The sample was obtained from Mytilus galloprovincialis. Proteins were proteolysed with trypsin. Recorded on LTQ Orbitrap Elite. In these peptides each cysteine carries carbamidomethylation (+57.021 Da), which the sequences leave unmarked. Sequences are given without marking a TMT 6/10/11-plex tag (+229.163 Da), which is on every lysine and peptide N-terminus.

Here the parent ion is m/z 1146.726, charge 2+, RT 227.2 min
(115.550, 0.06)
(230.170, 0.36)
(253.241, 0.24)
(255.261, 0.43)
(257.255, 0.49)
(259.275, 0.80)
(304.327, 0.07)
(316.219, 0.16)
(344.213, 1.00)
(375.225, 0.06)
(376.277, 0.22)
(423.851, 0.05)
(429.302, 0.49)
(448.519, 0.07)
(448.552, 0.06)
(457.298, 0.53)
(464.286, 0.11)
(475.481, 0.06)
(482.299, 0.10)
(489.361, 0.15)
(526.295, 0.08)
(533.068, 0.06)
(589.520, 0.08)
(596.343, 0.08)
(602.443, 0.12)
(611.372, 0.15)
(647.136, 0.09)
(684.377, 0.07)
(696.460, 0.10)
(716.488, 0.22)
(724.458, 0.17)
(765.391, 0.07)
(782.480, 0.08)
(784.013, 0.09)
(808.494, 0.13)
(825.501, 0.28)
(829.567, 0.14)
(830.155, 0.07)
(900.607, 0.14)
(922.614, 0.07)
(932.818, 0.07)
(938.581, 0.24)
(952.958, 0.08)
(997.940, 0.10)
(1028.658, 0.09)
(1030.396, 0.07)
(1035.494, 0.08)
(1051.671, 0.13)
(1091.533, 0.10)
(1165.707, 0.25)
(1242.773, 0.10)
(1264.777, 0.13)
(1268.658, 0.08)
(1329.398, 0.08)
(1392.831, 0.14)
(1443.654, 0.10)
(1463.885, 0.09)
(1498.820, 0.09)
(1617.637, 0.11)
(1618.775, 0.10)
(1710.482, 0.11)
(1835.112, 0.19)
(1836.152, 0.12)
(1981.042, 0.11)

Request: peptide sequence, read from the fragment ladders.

The precursor ion (m/z 1146.726, charge 2+) has a neutral mass of 2291.437 Da.

Starting from water plus a proton (19.018), the y series reads from the C-terminus:
y1 376.277: +357.259 = K(+229.16)
y2 489.361: +113.084 = L/I
y3 602.443: +113.082 = L/I
y4 716.488: +114.045 = N
y5 829.567: +113.079 = L/I
y6 900.607: +71.040 = A
y7 1028.658: +128.051 = Q
y? 1836.152: +807.494 = a stretch that the mass alone does not identify
From the end of the y ladder to the whole peptide (MH+): 456.29 = perhaps A + R, or L/I + N, or Q + V, after taking off the terminal +229.16 (order unknown)

b series, read from the N-terminus, starting from a proton (1.007):
b1 344.213: +343.206 = N with the terminal +229.16
b2 457.298: +113.085 = L/I
b4 611.372: +154.074 = perhaps G + P (order unknown)
b5 724.458: +113.086 = L/I
b6 825.501: +101.043 = T
b7 938.581: +113.080 = L/I
b8 1051.671: +113.090 = L/I
b9 1165.707: +114.036 = N
b10 1264.777: +99.070 = V
b11 1392.831: +128.054 = Q
b12 1463.885: +71.054 = A

These steps get as far as NL[154.074 Da]LTLLNVQALNLLK, leaving the gaps open. L stands for leucine or isoleucine, which have the same mass.

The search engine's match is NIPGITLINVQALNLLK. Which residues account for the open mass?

154.074: PG, 154.074 by calculation
Total: 2291.435 Da calculated, 2291.437 Da from the precursor.

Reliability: 99%
Peaks accounted for:
230.170 → cleaved tag
316.219 → a1
344.213 → b1
376.277 → y1
429.302 → a2
457.298 → b2
482.299 → internal PGITL
489.361 → y2
602.443 → y3
611.372 → b4
696.460 → a5
716.488 → y4
724.458 → b5
825.501 → b6
829.567 → y5
900.607 → y6
938.581 → b7
1028.658 → y7
1051.671 → b8
1165.707 → b9
1264.777 → b10
1392.831 → b11
1463.885 → b12
1836.152 → y15